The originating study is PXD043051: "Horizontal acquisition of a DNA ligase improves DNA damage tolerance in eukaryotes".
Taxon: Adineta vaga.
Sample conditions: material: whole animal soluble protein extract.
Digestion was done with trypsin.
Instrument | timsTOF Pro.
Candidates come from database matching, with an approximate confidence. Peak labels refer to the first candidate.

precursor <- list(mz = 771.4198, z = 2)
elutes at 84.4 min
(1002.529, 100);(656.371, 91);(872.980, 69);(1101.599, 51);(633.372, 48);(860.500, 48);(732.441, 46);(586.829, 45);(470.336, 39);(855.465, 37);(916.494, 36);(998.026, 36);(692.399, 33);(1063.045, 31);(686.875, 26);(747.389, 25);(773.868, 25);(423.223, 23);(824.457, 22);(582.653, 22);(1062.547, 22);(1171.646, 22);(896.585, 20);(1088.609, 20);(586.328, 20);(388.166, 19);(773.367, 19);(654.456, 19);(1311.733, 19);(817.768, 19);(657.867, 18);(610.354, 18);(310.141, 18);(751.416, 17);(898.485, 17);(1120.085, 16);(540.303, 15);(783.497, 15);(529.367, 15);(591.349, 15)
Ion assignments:
591.349  y5
692.399  y6
855.465  y7
1002.529  y8
1101.599  y9
1311.733  y11
656.371  y11(2+)
540.303  b5
310.141  b3-18
423.223  b4-18
Top hit: ETPLVFYTFSPIK, probability 0.65; or ETPLVFYTFSPLK, probability 0.35
Observed mass: 1540.825 Da